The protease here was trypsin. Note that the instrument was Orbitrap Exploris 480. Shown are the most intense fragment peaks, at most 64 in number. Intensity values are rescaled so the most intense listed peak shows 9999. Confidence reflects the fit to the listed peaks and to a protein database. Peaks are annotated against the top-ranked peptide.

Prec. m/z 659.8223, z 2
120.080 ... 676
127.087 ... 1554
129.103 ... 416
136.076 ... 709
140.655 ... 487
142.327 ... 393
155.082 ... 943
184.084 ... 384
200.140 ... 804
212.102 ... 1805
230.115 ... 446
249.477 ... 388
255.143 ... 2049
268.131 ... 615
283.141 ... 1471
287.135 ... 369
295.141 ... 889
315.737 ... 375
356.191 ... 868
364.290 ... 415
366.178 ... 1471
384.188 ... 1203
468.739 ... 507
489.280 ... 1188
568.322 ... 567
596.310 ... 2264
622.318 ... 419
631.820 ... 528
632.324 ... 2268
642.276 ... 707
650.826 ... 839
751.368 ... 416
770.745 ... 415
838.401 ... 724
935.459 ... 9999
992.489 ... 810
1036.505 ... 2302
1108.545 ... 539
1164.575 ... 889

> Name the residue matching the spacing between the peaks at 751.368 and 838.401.
gap=87.033; residue=serine (S); residue mass=87.032

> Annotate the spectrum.
- y5, 489.280
- y7, 751.368
- y8, 838.401
- y9, 935.459
- y10, 1036.505
- y12, 1164.575
- b2, 155.082
- b3, 212.102
- b4, 283.141
- b5, 384.188
- y13-H2O(2+), 622.318
- b5-H2O, 366.178
- a2, 127.087
- a4, 255.143
- a5, 356.191
- precursor-H2O(2+), 650.826
- internal GAT, 230.115
- F immonium, 120.080

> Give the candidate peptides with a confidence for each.
* GPGATPSFDGSGLR 99%

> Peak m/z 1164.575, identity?
m/z 1164.575 is identified as y12, representing the last 12 residues (GATPSFDGSGLR), charge 1+.

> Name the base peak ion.
That peak, m/z 935.459, is y9: the last 9 residues (PSFDGSGLR), charge 1+.